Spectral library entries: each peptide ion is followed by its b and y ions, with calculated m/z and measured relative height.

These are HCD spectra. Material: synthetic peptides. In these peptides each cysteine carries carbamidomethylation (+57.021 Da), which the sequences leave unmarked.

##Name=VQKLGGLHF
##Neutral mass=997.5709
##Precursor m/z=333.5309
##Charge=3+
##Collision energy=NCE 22
* 166.0863 (669) = y(1)
* 228.1343 (175) = b(2)
* 303.1452 (316) = y(2)
* 322.1818 (95) = y(6)++
* 386.2292 (675) = y(7)++
* 416.2292 (69) = y(3)
* 417.2532 (118) = b(8)++
* 450.2585 (999) = y(8)++
* 469.3133 (110) = b(4)
* 473.2507 (175) = y(4)
* 530.2722 (814) = y(5)
* 643.3562 (894) = y(6)
* 696.4403 (65) = b(7)
//

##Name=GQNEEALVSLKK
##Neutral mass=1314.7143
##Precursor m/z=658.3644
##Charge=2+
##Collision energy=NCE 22
* 147.1128 (293) = y(1)
* 186.0873 (640) = b(2)
* 275.2078 (168) = y(2)
* 300.1302 (139) = b(3)
* 388.2918 (97) = y(3)
* 429.1729 (217) = b(4)
* 475.3239 (614) = y(4)
* 558.2155 (167) = b(5)
* 565.8244 (970) = y(10)++
* 574.3923 (334) = y(5)
* 629.8537 (263) = y(11)++
* 687.4763 (286) = y(6)
* 742.3366 (162) = b(7)
* 758.5134 (519) = y(7)
* 841.4050 (229) = b(8)
* 887.5560 (644) = y(8)
* 928.4371 (67) = b(9)
* 1016.5986 (406) = y(9)
* 1041.5211 (106) = b(10)
* 1130.6416 (999) = y(10)
* 1169.6161 (91) = b(11)
//

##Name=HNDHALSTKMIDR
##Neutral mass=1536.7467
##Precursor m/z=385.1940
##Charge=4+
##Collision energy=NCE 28
* 175.1190 (447) = y(1)
* 252.1091 (70) = b(2)
* 252.6011 (663) = b(4)++
* 267.6389 (131) = y(4)++
* 288.1197 (553) = b(5)++
* 290.1459 (357) = y(2)
* 331.6863 (90) = y(5)++
* 344.6617 (294) = b(6)++
* 367.1360 (186) = b(3)
* 382.2102 (81) = y(6)++
* 388.1777 (164) = b(7)++
* 391.2133 (53) = y(10)+++
* 403.2299 (999) = y(3)
* 425.7262 (305) = y(7)++
* 467.5699 (27) = y(12)+++
* 482.2682 (261) = y(8)++
* 502.7491 (98) = b(9)++
* 504.1950 (238) = b(4)
* 517.7868 (161) = y(9)++
* 534.2704 (908) = y(4)
* 575.2321 (216) = b(5)
* 662.3654 (113) = y(5)
* 688.3162 (137) = b(6)
* 763.4131 (66) = y(6)
* 775.3482 (30) = b(7)
* 850.4451 (126) = y(7)
//

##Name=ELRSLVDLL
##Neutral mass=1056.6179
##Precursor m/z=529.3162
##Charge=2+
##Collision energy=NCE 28
* 132.1019 (207) = y(1)
* 243.1339 (8) = b(2)
* 245.1860 (117) = y(2)
* 349.7134 (7) = b(6)++
* 360.2129 (11) = y(3)
* 399.2350 (18) = b(3)
* 407.2269 (62) = b(7)++
* 459.2813 (4) = y(4)
* 463.7689 (20) = b(8)++
* 486.2671 (5) = b(4)
* 599.3511 (58) = b(5)
* 698.4196 (177) = b(6)
* 813.4465 (999) = b(7)
* 815.4985 (15) = y(7)
* 926.5306 (418) = b(8)
//

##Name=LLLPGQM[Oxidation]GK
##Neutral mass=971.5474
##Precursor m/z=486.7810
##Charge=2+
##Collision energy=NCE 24
* 227.1754 (672) = b(2)
* 317.1549 (194) = y(6)++
* 340.2595 (136) = b(3)
* 351.1697 (6) = y(3)
* 373.6969 (313) = y(7)++
* 536.2497 (33) = y(5)
* 633.3025 (999) = y(6)
* 746.3865 (245) = y(7)
* 859.4706 (17) = y(8)
//

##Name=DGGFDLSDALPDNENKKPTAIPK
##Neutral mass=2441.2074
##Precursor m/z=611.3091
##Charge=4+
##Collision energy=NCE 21
* 147.1128 (2) = y(1)
* 173.0557 (97) = b(2)
* 230.0771 (128) = b(3)
* 244.1656 (27) = y(2)
* 313.6972 (3) = y(6)++
* 377.1456 (69) = b(4)
* 413.9067 (3) = y(11)+++
* 484.5999 (266) = y(13)+++
* 492.1725 (43) = b(5)
* 522.2946 (39) = y(14)+++
* 545.9737 (31) = y(15)+++
* 584.3160 (51) = y(16)+++
* 605.2566 (36) = b(6)
* 613.3267 (293) = y(17)+++
* 620.3564 (15) = y(11)++
* 626.3872 (10) = y(6)
* 651.0214 (160) = y(18)+++
* 677.8699 (17) = y(12)++
* 689.3636 (463) = y(19)+++
* 692.2886 (13) = b(7)
* 726.3963 (999) = y(13)++
* 738.3865 (162) = y(20)+++
* 757.3936 (170) = y(21)+++
* 776.4008 (17) = y(22)+++
* 782.9383 (68) = y(14)++
* 807.3156 (43) = b(8)
* 818.4568 (40) = y(15)++
* 875.9703 (49) = y(16)++
* 878.3527 (164) = b(9)
* 919.4863 (68) = y(17)++
* 976.0284 (7) = y(18)++
* 991.4367 (17) = b(10)
* 1033.5419 (5) = y(19)++
//

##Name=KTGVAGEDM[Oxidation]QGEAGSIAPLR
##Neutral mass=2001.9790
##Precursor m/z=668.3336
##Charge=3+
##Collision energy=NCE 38
* 175.1190 (283) = y(1)
* 193.1315 (21) = y(3)++
* 230.1499 (28) = b(2)
* 287.1714 (20) = b(3)
* 288.2030 (18) = y(2)
* 379.6876 (26) = b(8)++
* 385.2558 (390) = y(3)
* 386.2398 (93) = b(4)
* 453.2053 (26) = b(9)++
* 456.2929 (579) = y(4)
* 457.2769 (179) = b(5)
* 514.2984 (21) = b(6)
* 545.7453 (24) = b(11)++
* 569.3770 (236) = y(5)
* 643.3409 (115) = b(7)
* 656.4090 (270) = y(6)
* 713.4304 (999) = y(7)
* 758.3679 (280) = b(8)
* 784.4676 (794) = y(8)
* 905.4033 (85) = b(9)
* 913.5101 (218) = y(9)
* 970.5316 (314) = y(10)
* 1033.4619 (26) = b(10)
* 1090.4834 (23) = b(11)
* 1098.5902 (68) = y(11)
//

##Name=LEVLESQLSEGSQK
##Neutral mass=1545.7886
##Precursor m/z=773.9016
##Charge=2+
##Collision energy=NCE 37
* 147.1128 (48) = y(1)
* 243.1339 (999) = b(2)
* 275.1714 (42) = y(2)
* 342.2024 (234) = b(3)
* 362.2034 (65) = y(3)
* 419.2249 (202) = y(4)
* 455.2864 (21) = b(4)
* 548.2675 (102) = y(5)
* 635.2995 (286) = y(6)
* 748.3835 (136) = y(7)
* 876.4421 (65) = y(8)
* 963.4742 (218) = y(9)
* 1092.5167 (145) = y(10)
* 1205.6008 (106) = y(11)
* 1304.6692 (41) = y(12)
//

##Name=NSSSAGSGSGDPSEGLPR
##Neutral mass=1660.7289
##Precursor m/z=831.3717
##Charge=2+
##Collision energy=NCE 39
* 175.1190 (50) = y(1)
* 202.0822 (172) = b(2)
* 272.1717 (146) = y(2)
* 289.1143 (18) = b(3)
* 385.2558 (17) = y(3)
* 442.2773 (171) = y(4)
* 571.3198 (23) = y(5)
* 658.3519 (19) = y(6)
* 755.4046 (999) = y(7)
* 870.4316 (16) = y(8)
* 927.4531 (38) = y(9)
* 1014.4850 (31) = y(10)
* 1071.5065 (80) = y(11)
* 1158.5386 (53) = y(12)
* 1215.5601 (99) = y(13)
* 1286.5972 (34) = y(14)
* 1373.6292 (23) = y(15)
* 1460.6611 (10) = y(16)
//

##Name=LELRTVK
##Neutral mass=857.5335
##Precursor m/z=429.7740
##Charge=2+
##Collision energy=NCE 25
* 147.1128 (630) = y(1)
* 243.1339 (628) = b(2)
* 246.1812 (54) = y(2)
* 256.6632 (3) = b(4)++
* 307.1870 (44) = b(5)++
* 308.7107 (503) = y(5)++
* 347.2289 (37) = y(3)
* 356.2180 (14) = b(3)
* 356.7213 (30) = b(6)++
* 373.2320 (230) = y(6)++
* 503.3300 (126) = y(4)
* 512.3191 (60) = b(4)
* 613.3668 (142) = b(5)
* 616.4141 (999) = y(5)
* 712.4352 (646) = b(6)
* 745.4567 (488) = y(6)
//

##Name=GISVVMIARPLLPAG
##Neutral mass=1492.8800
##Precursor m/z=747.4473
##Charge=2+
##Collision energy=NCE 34
* 171.1128 (175) = b(2)
* 244.1292 (999) = y(3)
* 258.1448 (216) = b(3)
* 357.2133 (172) = y(4)
* 567.3501 (74) = y(6)
* 723.4512 (265) = y(7)
* 794.4883 (424) = y(8)
* 907.5724 (390) = y(9)
* 927.5444 (185) = b(9)
* 1038.6128 (867) = y(10)
* 1137.6813 (701) = y(11)
* 1250.7654 (513) = b(12)
* 1323.7817 (79) = y(13)
//